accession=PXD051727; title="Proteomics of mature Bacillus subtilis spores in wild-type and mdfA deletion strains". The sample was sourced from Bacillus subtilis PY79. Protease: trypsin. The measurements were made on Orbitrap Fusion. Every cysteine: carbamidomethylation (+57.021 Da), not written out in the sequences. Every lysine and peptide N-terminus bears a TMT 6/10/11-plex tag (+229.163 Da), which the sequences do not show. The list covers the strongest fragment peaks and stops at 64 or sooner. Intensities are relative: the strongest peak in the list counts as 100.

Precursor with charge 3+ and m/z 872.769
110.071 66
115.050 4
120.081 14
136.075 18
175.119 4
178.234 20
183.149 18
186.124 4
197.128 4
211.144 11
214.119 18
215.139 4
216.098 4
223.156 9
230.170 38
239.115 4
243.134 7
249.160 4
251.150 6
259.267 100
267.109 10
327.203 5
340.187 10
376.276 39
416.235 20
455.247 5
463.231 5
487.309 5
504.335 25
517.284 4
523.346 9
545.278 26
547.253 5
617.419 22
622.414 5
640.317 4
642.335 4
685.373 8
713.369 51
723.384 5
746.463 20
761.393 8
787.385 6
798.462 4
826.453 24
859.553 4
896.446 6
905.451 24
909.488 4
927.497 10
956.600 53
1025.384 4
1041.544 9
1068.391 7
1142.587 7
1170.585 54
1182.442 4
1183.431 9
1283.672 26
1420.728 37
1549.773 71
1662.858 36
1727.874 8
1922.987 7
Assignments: 547.25 y4; 416.24 b2; 545.28 b3; 642.34 b4; 713.37 b5; 826.45 b6; 927.50 b7; 1041.54 b8; 1170.59 b9; 1283.67 b10; 1420.73 b11; 1549.77 b12; 1662.86 b13; 905.45 b14++; 1922.99 b15; 909.49 b7-H2O; 896.45 b14-H2O++; 517.28 a3; 685.37 a5; 798.46 a6; 1142.59 a9; 197.13 internal LT-H2O; 215.14 internal LT; 216.10 internal TN; 223.16 internal IH-CO; 239.12 internal HE-CO; 243.13 internal EI; 251.15 internal IH; 267.11 internal HE; 110.07 Imm-H; 120.08 Imm-F; 136.08 Imm-Y; 230.17 tag ion
Sequence: ADEPALTNEIHELM[Oxidation]LFHIYD (confident, 99%)
Formula: C115[13C]4H179N26[15N]O37S
Theoretical neutral mass: 2615.2780 Da
Backbone bonds with an ion: 15 of 19
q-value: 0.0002
Source protein: Uncharacterized protein YheE (yheE, O07546)
Protein's organism: Bacillus subtilis
Measured neutral mass: 2615.285 Da